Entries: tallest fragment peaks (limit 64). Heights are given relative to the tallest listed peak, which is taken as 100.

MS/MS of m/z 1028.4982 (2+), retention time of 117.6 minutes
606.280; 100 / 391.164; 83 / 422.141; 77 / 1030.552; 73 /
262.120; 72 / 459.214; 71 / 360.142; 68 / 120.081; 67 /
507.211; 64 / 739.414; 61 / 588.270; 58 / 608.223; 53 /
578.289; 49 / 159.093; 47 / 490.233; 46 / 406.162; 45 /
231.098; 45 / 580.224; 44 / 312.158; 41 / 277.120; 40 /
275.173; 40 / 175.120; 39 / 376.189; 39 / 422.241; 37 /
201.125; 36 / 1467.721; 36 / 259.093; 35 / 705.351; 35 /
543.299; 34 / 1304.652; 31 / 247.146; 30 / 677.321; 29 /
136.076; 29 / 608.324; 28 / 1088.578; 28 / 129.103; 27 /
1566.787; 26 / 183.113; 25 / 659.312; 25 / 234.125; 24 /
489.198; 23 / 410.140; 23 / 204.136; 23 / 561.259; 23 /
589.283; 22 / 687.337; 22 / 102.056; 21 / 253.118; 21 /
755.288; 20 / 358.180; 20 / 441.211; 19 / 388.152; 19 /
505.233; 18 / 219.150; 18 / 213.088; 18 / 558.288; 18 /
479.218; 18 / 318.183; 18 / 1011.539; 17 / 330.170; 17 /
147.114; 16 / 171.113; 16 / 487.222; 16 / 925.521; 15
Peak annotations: E immonium 102.056 | F immonium 120.081 | Y immonium 136.076 | y1 175.120 | a2 234.125 | b2 262.120 | int. FEV-H2O 358.180 | int. FEV 376.189 | b3 391.164 | int. VYTD 479.218 | b4 490.233 | y7 739.414 | y9 925.521 | y10 1088.578 | y12 1304.652 | y13 1467.721 | y14 1566.787
Leading candidate: NFEVVYTDYSVPVPVGDR - 0.90
Formula: C94H138N22O30 | Precursor error: -6.4 ppm | Intensity explained: 28% | Bonds covered: 9 of 17 | Protein match: P-type Na(+) transporter (ENA2, Q5ABA1) | Location: 213-230 | Species: Candida albicans | Order not fixed by the main ion series: N1-F2, T7-D8, S10-V11, P12-D17

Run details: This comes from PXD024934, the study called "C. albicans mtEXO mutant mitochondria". The sample material stems from Candida albicans. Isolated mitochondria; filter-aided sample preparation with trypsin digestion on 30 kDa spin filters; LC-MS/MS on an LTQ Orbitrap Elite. Experimental condition: material: isolated mitochondria; extract: FASP trypsin digest. The digest was prepared with trypsin. Precursors were fragmented using HCD; instrument: LTQ Orbitrap Elite.